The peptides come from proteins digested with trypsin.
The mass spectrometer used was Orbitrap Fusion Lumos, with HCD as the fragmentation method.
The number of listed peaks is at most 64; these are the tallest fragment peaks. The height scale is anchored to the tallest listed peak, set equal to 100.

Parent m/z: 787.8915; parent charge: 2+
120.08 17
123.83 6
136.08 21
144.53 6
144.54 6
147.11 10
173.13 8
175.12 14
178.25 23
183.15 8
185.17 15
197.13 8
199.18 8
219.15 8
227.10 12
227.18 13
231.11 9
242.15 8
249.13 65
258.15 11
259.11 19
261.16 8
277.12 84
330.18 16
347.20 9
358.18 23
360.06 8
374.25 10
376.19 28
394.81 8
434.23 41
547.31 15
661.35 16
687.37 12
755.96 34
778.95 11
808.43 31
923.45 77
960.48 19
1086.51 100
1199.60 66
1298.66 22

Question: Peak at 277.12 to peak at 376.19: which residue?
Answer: Difference 99.07, in line with valine (V) (residue mass 99.07).

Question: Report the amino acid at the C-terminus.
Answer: Lysine, written K.

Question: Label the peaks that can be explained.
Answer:
120.08 immonium F
136.08 immonium Y
147.11 y1
249.13 a2
258.15 y2-H2O
259.11 b2-H2O
277.12 b2
347.20 y3
358.18 b3-H2O
376.19 b3
434.23 y4
547.31 y5
661.35 y6
808.43 y7
923.45 y8
1086.51 y9
1199.60 y10
1298.66 y11

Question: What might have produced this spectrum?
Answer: EFVLYDFNISAEK (secure)

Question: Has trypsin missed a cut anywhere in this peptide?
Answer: No, none.

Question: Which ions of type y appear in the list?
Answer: y1, y3, y4, y5, y6, y7, y8, y9, y10 and y11.

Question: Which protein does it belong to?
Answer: PRotein arginine MethylTransferase (prmt-9, O02325), residues 592 to 604.